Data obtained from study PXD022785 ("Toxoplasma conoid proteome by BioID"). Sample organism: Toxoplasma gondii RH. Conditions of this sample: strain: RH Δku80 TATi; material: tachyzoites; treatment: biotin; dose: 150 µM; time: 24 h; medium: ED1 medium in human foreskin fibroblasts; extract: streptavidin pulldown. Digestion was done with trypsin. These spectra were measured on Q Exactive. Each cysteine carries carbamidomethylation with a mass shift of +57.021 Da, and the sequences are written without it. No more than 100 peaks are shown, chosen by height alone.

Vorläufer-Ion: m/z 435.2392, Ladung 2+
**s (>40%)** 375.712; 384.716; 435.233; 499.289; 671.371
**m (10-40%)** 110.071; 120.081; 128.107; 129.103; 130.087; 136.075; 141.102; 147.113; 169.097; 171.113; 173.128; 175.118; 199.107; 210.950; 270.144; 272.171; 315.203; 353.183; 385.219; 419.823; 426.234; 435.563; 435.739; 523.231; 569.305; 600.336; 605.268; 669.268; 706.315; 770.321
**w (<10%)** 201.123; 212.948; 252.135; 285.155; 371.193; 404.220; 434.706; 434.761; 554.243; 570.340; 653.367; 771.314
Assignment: TPATPSPAK (confidence 99%)
Mods: none
Monoisotopic mass: 868.4654 Da
Error: -1.8 ppm
Intensity explained: 55%
Bond coverage: 6 of 8
Protein: Phospholipase (BN1205_107790, B9QME1)
Residues: 10-18
Protein's organism: Toxoplasma gondii
Identified fragments: y8^2+ at 384.716, y5 at 499.289, y7 at 671.371, y8-H2O^2+ at 375.712, a2 at 171.113, y1-H2O at 129.103, y6 at 600.336, y1 at 147.113, y8^2+ isotope at 385.219, int PA at 169.097, b3 at 270.144, b2 at 199.107, y3 at 315.203, prec-H2O^2+ at 426.234, y1-NH3 at 130.087, int PA-CO at 141.102, b4-H2O at 353.183, y7-H2O at 653.367, y2-NH3 at 201.123, b4 at 371.193, b3-H2O at 252.135